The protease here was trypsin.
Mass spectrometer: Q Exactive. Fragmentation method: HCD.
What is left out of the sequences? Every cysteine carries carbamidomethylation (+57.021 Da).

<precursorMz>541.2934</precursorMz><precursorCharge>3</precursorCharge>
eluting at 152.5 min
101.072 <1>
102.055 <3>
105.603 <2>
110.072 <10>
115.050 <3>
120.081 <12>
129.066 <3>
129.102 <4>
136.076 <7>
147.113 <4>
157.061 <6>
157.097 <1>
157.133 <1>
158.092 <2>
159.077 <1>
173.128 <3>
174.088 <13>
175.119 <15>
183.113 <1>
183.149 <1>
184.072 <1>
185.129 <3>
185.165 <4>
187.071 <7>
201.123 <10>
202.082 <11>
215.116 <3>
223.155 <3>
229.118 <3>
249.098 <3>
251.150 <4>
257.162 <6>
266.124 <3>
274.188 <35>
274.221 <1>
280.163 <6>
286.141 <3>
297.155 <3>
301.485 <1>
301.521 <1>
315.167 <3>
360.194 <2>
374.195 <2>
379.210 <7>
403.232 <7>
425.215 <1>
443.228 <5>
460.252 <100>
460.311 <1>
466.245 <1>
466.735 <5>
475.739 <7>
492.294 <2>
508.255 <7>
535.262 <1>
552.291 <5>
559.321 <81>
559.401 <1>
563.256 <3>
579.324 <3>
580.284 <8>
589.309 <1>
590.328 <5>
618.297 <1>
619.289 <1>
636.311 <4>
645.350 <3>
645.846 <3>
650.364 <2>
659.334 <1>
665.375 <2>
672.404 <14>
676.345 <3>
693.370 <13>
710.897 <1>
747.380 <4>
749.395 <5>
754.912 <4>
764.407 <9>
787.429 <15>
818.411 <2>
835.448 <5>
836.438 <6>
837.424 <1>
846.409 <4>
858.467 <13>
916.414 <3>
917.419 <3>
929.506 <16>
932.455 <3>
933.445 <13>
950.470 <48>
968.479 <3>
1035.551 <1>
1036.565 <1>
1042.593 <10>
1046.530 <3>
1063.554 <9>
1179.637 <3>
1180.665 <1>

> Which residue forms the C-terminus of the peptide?
R, arginine.

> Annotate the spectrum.
175.119 (y1 +R), 274.188 (y2 +V), 403.232 (y3 +E), 460.252 (y4 +G), 559.321 (y5 +V), 280.163 (y5++), 672.404 (y6 +I), 787.429 (y7 +D), 858.467 (y8 +A), 929.506 (y9 +A), 1042.593 (y10 +L), 590.328 (y11++ +H), 710.897 (y13++ +LQ), 202.082 (b2 +NS), 315.167 (b3 +L), 443.228 (b4 +Q), 580.284 (b5 +H), 693.370 (b6 +L), 764.407 (b7 +A), 835.448 (b8 +A), 950.470 (b9 +D), 475.739 (b9++), 1063.554 (b10 +I), 158.092 (y1-NH3), 257.162 (y2-NH3), 645.350 (y12-H2O++), 645.846 (y12-NH3++), 184.072 (b2-H2O), 297.155 (b3-H2O), 425.215 (b4-H2O), 563.256 (b5-NH3), 676.345 (b6-NH3), 747.380 (b7-NH3), 374.195 (b7-NH3++), 818.411 (b8-NH3), 932.455 (b9-H2O), 933.445 (b9-NH3), 466.735 (b9-H2O++), 1046.530 (b10-NH3), 174.088 (a2), 552.291 (a5), 665.375 (a6), 129.102 (VG-CO internal), 157.097 (VG internal), 157.133 (LA-CO internal), 159.077 (AD-CO internal), 173.128 (SL-CO internal), 183.113 (SL-H2O internal), 185.129 (LA internal), 187.071 (AD internal), 201.123 (SL internal), 223.155 (HL-CO internal), 229.118 (DI internal), 251.150 (HL internal), 266.124 (QH internal), 286.141 (VGE internal), 379.210 (LQH internal), 466.245 (SLQH internal), 492.294 (LQHL internal), 101.072 (immonium Q), 102.055 (immonium E), 110.072 (immonium H)

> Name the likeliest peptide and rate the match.
NSLQHLAADIVGEVR
Chance of being right: 0.99

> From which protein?
Regulator of microtubule dynamics protein 3 (RMDN3, A0A8V0ZZC4, Gallus gallus), residues 77 to 91.

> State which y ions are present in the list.
y1, y2, y3, y4, y5, y6, y7, y8, y9, y10, y11 and y13.

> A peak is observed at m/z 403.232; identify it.
The m/z 403.232 peak is y3, meaning the last 3 residues (EVR), charge 1+.